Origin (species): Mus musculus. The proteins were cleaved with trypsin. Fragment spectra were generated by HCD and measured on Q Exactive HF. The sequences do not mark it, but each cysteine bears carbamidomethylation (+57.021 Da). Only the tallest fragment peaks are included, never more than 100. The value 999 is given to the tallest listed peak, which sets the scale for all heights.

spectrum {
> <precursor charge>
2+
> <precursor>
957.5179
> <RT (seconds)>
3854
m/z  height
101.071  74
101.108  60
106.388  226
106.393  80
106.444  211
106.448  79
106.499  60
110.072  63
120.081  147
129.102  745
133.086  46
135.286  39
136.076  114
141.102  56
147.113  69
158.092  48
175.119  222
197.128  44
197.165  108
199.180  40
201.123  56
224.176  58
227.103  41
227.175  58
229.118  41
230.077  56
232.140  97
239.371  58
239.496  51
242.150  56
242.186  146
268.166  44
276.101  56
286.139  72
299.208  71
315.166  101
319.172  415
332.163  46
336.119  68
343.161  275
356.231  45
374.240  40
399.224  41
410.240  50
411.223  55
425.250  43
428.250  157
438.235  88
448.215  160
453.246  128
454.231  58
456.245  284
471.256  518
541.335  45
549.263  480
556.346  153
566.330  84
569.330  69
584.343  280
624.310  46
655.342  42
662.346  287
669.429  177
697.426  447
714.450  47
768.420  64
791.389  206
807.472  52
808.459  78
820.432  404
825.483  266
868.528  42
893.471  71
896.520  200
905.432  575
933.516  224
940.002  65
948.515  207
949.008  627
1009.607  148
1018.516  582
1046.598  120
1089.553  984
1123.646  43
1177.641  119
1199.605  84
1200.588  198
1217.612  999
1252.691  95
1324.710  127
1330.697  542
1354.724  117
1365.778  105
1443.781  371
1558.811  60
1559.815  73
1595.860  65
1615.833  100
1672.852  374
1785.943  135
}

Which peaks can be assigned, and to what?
[(175.119, "y1"), (232.140, "y2"), (319.172, "y3"), (448.215, "y4"), (549.263, "y5"), (662.346, "y6"), (791.389, "y7"), (905.432, "y8"), (1018.516, "y9"), (1089.553, "y10"), (1217.612, "y11"), (1330.697, "y12"), (1443.781, "y13"), (1558.811, "y14"), (1615.833, "y15"), (1672.852, "y16"), (1785.943, "y17"), (893.471, "y17²⁺"), (242.186, "b2"), (299.208, "b3"), (356.231, "b4"), (471.256, "b5"), (584.343, "b6"), (697.426, "b7"), (825.483, "b8"), (896.520, "b9"), (1009.607, "b10"), (1123.646, "b11"), (1252.691, "b12"), (1365.778, "b13"), (1595.860, "b15"), (158.092, "y1-NH3"), (1199.605, "y11-H2O"), (1200.588, "y11-NH3"), (224.176, "b2-H2O"), (453.246, "b5-H2O"), (454.231, "b5-NH3"), (566.330, "b6-H2O"), (807.472, "b8-H2O"), (808.459, "b8-NH3"), (101.108, "a1"), (556.346, "a6"), (669.429, "a7"), (868.528, "a9"), (948.515, "precursor-H2O²⁺"), (949.008, "precursor-NH3²⁺"), (199.180, "int. LL-CO"), (201.123, "int. DL-CO"), (227.175, "int. LL"), (229.118, "int. DL"), (230.077, "int. GGD"), (242.150, "int. LQ"), (286.139, "int. GDL"), (343.161, "int. LGGD"), (399.224, "int. GDLL"), (101.071, "Q immonium"), (1559.815, "y14 13C")]

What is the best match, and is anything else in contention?
KLGGDLLQALNEITESGR
Estimated confidence: 99%
Likely also present: LAM(ox)QEFMILPVGASSFR (2+, m/z 956.99): b3 332.163, y6 624.310, y8 820.432, y9 933.516, y10 1046.598, y11 1177.641, y12 1324.710